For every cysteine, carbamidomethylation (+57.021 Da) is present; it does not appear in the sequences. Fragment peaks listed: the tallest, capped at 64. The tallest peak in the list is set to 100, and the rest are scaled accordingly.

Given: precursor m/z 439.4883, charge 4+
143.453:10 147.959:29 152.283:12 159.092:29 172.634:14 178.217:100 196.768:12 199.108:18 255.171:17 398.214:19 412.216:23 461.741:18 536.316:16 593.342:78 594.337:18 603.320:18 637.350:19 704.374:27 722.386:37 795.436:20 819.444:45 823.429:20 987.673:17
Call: K(+114.04)HGSLWLPEGFTLR - very likely
PTMs: a diglycine remnant of ubiquitin on K1
Formula: C81H123N23O21
Calculated monoisotopic mass: 1753.9264 Da
Error: -1.3 ppm
Intensity explained: 48%
Backbone bonds with an ion: 6 of 13
Neutral mass: 1753.924 Da
Fragment assignments:
mz,ion
536.316,y4
593.342,y5
722.386,y6
819.444,y7
637.350,b5
823.429,b6
412.216,b6++
704.374,y6-H2O
159.092,Imm-W

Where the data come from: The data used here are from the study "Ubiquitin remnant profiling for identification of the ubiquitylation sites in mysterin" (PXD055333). Sample origin: Homo sapiens. Sample conditions: strain: HEK293T; material: cells; extract: K-ε-GG ubiquitin remnant peptide enrichment. The proteins had been digested by trypsin. Spectra were recorded on Orbitrap Fusion Lumos using HCD fragmentation.